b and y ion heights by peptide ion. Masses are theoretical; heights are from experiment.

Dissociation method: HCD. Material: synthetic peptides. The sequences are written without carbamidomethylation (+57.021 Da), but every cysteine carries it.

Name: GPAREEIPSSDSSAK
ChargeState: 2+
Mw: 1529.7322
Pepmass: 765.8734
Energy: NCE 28
mz: [147.113, 155.081, 218.150, 305.182, 382.220, 392.214, 469.241, 507.241, 511.262, 570.270, 594.273, 613.786, 640.305, 653.318, 657.302, 681.305, 688.836, 692.821, 737.363, 753.389, 778.358, 850.442, 891.442, 937.474, 1020.484, 1024.506, 1139.533, 1149.527, 1226.565, 1313.597, 1384.634]
intensity: [0.29, 0.02, 0.25, 0.13, 0.06, 0.57, 0.01, 0.06, 0.02, 0.04, 0.07, 0.06, 0.30, 0.03, 0.05, 0.05, 0.03, 0.07, 0.02, 1.00, 0.86, 0.03, 0.12, 0.07, 0.05, 0.03, 0.52, 0.04, 0.11, 0.15, 0.25]
annotation: ["y_1", "b_2", "y_2", "y_3", "b_4", "y_4", "b_9^2+", "y_5", "b_5", "b_11^2+", "y_6", "b_12^2+", "b_6", "y_12^2+", "b_13^2+", "y_7", "y_13^2+", "b_14^2+", "y_14^2+", "b_7", "y_8", "b_8", "y_9", "b_9", "y_10", "b_10", "b_11", "y_11", "b_12", "b_13", "b_14"]

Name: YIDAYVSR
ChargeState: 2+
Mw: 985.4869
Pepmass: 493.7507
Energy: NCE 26
mz: [262.151, 277.155, 361.219, 392.182, 463.219, 524.283, 595.320, 710.347, 823.431]
intensity: [0.02, 0.14, 0.04, 0.06, 0.02, 0.12, 0.13, 1.00, 0.10]
annotation: ["y_2", "b_2", "y_3", "b_3", "b_4", "y_4", "y_5", "y_6", "y_7"]

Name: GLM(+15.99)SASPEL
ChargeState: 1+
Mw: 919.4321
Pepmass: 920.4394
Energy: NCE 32
mz: [171.113, 261.145, 318.148, 358.197, 405.180, 445.229, 476.217, 563.249, 789.345]
intensity: [0.10, 0.06, 0.27, 1.00, 0.17, 0.38, 0.13, 0.14, 0.02]
annotation: ["b_2", "y_2", "b_3", "y_3", "b_4", "y_4", "b_5", "b_6", "b_8"]

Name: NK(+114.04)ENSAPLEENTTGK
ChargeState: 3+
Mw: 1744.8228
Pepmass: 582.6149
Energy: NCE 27
mz: [147.113, 204.134, 305.182, 344.156, 379.675, 406.230, 428.201, 446.225, 486.231, 494.751, 520.273, 530.269, 600.274, 649.315, 687.306, 758.343, 778.358, 816.397, 891.442, 968.480, 988.495]
intensity: [0.01, 0.03, 0.02, 0.05, 0.04, 0.02, 0.05, 0.01, 0.05, 1.00, 0.05, 0.02, 0.03, 0.14, 0.15, 0.40, 0.39, 0.02, 0.21, 0.02, 0.71]
annotation: ["y_1", "y_2", "y_3", "b_5^2+", "b_6^2+", "y_4", "b_7^2+", "y_8^2+", "b_3", "y_9^2+", "y_5", "y_10^2+", "b_4", "y_6", "b_5", "b_6", "y_7", "y_14^2+", "y_8", "b_8", "y_9"]

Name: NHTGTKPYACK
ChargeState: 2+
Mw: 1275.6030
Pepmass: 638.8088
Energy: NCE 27
mz: [147.113, 252.109, 307.143, 353.157, 378.181, 511.226, 513.258, 565.756, 581.787, 638.297, 639.321, 766.392, 867.439, 899.437, 924.461, 970.474, 1025.508, 1130.505]
intensity: [0.05, 0.53, 0.11, 0.11, 0.04, 0.02, 0.02, 0.10, 0.19, 0.37, 1.00, 0.05, 0.03, 0.03, 0.28, 0.06, 0.43, 0.03]
annotation: ["y_1", "b_2", "y_2", "b_3", "y_3", "b_5", "y_9^2+", "b_10^2+", "y_10^2+", "y_5", "b_6", "y_6", "y_7", "b_8", "y_8", "b_9", "y_9", "b_10"]

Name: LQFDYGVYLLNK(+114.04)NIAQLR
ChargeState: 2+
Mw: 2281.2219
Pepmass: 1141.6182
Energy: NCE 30
mz: [175.119, 242.150, 288.203, 389.218, 416.262, 487.299, 504.245, 600.383, 667.309, 714.426, 724.330, 823.398, 947.513, 956.564, 986.462, 1021.047, 1070.607, 1183.691, 1296.775, 1459.838, 1615.928]
intensity: [0.22, 0.62, 0.15, 0.11, 0.21, 0.42, 0.25, 0.13, 0.12, 0.42, 0.11, 0.21, 0.09, 0.34, 0.15, 0.14, 0.85, 0.87, 0.75, 1.00, 0.36]
annotation: ["y_1", "b_2", "y_2", "b_3", "y_3", "y_4", "b_4", "y_5", "b_5", "y_6", "b_6", "b_7", "y_15^2+", "y_7", "b_8", "y_16^2+", "y_8", "y_9", "y_10", "y_11", "y_13"]

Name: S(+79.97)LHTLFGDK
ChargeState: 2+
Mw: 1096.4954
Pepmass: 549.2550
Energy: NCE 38
mz: [147.113, 262.140, 290.160, 319.161, 409.214, 418.149, 465.756, 466.230, 519.196, 579.314, 632.280, 680.361, 817.420]
intensity: [0.96, 0.43, 0.09, 0.63, 0.50, 0.07, 0.03, 0.71, 0.03, 0.35, 0.03, 1.00, 0.25]
annotation: ["y_1", "y_2", "y_5^2+", "y_3", "y_7^2+", "b_3", "y_8^2+", "y_4", "b_4", "y_5", "b_5", "y_6", "y_7"]

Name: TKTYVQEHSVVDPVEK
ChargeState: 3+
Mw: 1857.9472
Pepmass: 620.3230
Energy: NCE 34
mz: [147.113, 230.150, 276.155, 331.198, 375.224, 472.277, 494.248, 505.269, 537.764, 569.791, 587.304, 633.820, 683.354, 686.372, 694.346, 764.886, 785.440, 815.410, 850.430, 872.472, 987.489, 1009.531, 1138.574, 1266.632]
intensity: [0.35, 0.43, 0.32, 0.10, 0.07, 1.00, 0.05, 0.06, 0.06, 0.03, 0.15, 0.04, 0.13, 0.14, 0.13, 0.09, 0.09, 0.23, 0.05, 0.25, 0.03, 0.09, 0.06, 0.03]
annotation: ["y_1", "b_2", "y_2", "b_3", "y_3", "y_4", "b_8^2+", "y_9^2+", "b_9^2+", "y_10^2+", "y_5", "y_11^2+", "y_12^2+", "y_6", "b_12^2+", "y_13^2+", "y_7", "y_14^2+", "b_7", "y_8", "b_8", "y_9", "y_10", "y_11"]

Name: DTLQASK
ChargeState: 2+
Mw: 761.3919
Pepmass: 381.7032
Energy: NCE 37
mz: [147.113, 217.082, 234.145, 305.182, 433.241, 546.325]
intensity: [0.84, 0.29, 1.00, 0.93, 0.33, 0.37]
annotation: ["y_1", "b_2", "y_2", "y_3", "y_4", "y_5"]